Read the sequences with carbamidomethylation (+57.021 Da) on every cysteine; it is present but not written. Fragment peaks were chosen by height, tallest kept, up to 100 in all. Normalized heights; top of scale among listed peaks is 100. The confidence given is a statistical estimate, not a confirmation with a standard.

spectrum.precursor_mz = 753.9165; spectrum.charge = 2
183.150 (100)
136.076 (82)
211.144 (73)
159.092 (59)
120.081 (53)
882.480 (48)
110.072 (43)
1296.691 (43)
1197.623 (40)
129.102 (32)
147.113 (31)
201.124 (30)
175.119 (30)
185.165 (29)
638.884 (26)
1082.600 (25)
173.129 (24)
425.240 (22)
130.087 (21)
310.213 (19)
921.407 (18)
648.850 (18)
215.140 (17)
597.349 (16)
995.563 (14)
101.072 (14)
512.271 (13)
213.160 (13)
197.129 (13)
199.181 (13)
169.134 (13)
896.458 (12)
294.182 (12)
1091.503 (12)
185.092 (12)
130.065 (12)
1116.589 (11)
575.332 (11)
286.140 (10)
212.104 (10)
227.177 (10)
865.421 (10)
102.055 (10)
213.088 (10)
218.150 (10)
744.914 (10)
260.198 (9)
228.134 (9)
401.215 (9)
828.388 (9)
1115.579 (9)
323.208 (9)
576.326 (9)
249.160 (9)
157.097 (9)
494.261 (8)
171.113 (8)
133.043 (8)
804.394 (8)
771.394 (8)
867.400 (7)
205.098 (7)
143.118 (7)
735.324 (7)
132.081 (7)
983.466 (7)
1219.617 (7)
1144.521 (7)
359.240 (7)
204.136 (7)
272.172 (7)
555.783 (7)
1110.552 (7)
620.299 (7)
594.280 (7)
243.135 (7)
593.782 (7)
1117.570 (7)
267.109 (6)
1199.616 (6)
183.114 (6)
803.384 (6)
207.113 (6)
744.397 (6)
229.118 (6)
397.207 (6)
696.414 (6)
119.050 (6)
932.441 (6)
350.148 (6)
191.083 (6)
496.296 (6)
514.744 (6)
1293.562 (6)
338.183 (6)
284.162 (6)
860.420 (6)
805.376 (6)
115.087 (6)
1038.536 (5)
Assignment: PIVDSIEGVTHALR
Estimated confidence: high, 99%
Chemical formula: C66H111N19O21; Precursor mass error: -1.2 ppm; Backbone bonds with an ion: 10 of 13; Taxon: Homo sapiens; Observed mass: 1505.818 Da; Residues whose order the peaks leave open: P1-I2, E7-G8, A12-L13
Annotated peaks: y1 175.119 | y3 359.240 | y4 496.296 | y5 597.349 | y6 696.414 | y8 882.480 | y9 995.563 | y10 1082.600 | y11 1197.623 | y12 1296.691 | y12²⁺ 648.850 | b2 211.144 | b3 310.213 | b4 425.240 | b5 512.271 | b5-H2O 494.261 | a2 183.150 | precursor-H2O²⁺ 744.914 | int(EGV) 286.140 | int(VTH) 338.183 | imm E 102.055 | imm H 110.072

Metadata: Sample: Homo sapiens. Sample details: material: cells; extract: HLA class I bound peptides (immunoprecipitation); fraction: SCX fraction 2. Note that fragmentation was by HCD.